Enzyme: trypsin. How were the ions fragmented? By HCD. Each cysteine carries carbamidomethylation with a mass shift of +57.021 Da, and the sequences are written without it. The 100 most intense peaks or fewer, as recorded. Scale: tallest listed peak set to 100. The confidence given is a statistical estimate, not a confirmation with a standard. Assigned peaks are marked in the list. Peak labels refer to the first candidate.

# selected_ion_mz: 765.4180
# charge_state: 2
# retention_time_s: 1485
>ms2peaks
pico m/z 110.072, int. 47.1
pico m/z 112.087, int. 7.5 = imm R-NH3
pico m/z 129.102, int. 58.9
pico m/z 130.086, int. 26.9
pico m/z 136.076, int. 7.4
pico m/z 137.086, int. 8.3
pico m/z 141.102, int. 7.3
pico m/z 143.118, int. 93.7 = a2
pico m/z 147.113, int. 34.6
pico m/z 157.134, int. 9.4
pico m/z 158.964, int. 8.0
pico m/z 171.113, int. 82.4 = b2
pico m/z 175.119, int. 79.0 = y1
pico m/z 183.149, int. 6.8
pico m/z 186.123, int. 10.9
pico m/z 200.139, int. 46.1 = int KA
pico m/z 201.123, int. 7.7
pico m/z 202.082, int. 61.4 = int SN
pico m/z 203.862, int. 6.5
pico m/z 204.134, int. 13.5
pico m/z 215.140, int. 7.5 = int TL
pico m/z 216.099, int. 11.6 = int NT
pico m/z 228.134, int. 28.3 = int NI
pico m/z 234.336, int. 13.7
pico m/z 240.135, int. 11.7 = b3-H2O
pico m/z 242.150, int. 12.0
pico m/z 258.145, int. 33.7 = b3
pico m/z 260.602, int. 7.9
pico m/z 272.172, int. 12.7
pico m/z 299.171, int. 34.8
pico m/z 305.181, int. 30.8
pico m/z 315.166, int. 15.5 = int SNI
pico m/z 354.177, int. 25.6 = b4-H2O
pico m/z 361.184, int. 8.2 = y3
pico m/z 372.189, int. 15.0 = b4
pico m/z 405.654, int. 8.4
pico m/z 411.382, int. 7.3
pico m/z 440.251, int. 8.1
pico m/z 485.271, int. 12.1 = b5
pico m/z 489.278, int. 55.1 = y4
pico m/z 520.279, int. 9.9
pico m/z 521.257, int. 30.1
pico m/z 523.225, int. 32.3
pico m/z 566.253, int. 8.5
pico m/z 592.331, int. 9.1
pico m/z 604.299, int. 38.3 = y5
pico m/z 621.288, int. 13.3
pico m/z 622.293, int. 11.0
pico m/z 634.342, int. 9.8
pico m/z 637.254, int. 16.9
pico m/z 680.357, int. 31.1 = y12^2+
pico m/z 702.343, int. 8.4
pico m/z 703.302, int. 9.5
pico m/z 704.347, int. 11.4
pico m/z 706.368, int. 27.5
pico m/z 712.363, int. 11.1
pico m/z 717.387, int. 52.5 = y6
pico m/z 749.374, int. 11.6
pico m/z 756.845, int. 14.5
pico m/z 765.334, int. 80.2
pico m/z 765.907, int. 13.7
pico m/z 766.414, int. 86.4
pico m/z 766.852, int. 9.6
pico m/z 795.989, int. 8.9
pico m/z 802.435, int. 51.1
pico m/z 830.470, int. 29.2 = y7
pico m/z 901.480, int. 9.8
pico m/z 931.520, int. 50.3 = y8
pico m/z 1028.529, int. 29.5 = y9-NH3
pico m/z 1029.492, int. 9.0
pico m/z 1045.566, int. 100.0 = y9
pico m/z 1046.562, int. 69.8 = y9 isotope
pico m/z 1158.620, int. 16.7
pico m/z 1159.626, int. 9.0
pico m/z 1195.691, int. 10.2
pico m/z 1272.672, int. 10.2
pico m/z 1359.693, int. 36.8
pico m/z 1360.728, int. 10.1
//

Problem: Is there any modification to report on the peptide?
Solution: Modifications to report: none.

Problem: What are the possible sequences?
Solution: AVSNINTLLDKADR
Certainty: 99%

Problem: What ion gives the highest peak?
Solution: Peak at m/z 1045.566, assigned y9: the last 9 residues (NTLLDKADR), charge 1+.

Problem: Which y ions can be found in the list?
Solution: y1, y3, y4, y5, y6, y7, y8, y9 and y12.

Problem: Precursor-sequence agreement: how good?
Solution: Error +0.3 ppm vs. calculated m/z 765.4177.